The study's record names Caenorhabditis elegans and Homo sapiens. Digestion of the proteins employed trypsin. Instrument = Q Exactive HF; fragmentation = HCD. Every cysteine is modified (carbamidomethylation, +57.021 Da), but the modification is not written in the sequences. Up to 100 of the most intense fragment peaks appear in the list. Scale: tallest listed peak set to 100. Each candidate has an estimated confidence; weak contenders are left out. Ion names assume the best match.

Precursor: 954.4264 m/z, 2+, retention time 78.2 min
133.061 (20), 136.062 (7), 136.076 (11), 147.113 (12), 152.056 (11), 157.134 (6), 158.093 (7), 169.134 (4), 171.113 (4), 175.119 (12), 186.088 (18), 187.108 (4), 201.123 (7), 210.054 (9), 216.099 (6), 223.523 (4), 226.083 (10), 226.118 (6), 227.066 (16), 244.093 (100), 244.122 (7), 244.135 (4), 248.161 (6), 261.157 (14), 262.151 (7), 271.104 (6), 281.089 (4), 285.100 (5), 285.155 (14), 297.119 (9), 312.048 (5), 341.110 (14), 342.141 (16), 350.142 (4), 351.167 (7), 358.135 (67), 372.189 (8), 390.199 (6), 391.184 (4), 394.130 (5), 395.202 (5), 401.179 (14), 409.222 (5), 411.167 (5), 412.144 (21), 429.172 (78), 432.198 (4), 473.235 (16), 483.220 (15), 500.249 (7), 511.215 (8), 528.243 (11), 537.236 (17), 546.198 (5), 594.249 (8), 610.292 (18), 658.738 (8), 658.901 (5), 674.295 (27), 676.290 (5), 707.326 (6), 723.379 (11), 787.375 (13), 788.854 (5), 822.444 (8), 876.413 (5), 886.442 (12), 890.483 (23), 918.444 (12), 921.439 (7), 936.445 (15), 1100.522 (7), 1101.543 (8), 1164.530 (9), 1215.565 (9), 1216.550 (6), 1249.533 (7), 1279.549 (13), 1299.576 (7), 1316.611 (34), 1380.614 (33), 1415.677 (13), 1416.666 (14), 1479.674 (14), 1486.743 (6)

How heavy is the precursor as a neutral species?
In daltons, 1906.838, from (m/z − 1.00728) × 2.

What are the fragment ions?
- 136.08: imm(Y)
- 147.11: y1
- 158.09: int(NA-CO)
- 171.11: int(AV)
- 186.09: int(NA)
- 201.12: int(VT)
- 216.10: a2
- 226.08: b2-H2O
- 227.07: b2-NH3
- 244.09: b2
- 261.16: y2
- 285.10: int(HM[Oxidation])
- 285.16: int(NAV)
- 341.11: b3-NH3
- 358.14: b3
- 372.19: y3-H2O
- 390.20: y3
- 401.18: a4
- 411.17: b4-H2O
- 412.14: b4-NH3
- 429.17: b4
- 473.24: y4-CH4SO
- 500.25: a5
- 511.22: b5-NH3
- 528.24: b5
- 537.24: y4
- 610.29: y5-CH4SO
- 674.30: y5
- 723.38: y6-CH4SO
- 787.38: y6
- 822.44: y7-CH4SO
- 886.44: y7
- 1164.53: y9
- 1215.57: y10-CH4SO
- 1216.55: b11-H2O
- 1279.55: y10
- 1316.61: y11-CH4SO
- 1380.61: y11
- 1415.68: y12-CH4SO
- 1479.67: y12

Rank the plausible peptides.
DQNAVTDYDVLHM[Oxidation]ENK
Reliability: 99%

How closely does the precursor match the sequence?
The calculated m/z is 954.4256, so the error is +0.8 ppm.

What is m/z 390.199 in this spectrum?
You are looking at y3 at m/z 390.199, which corresponds to the last 3 residues (ENK), charge 1+.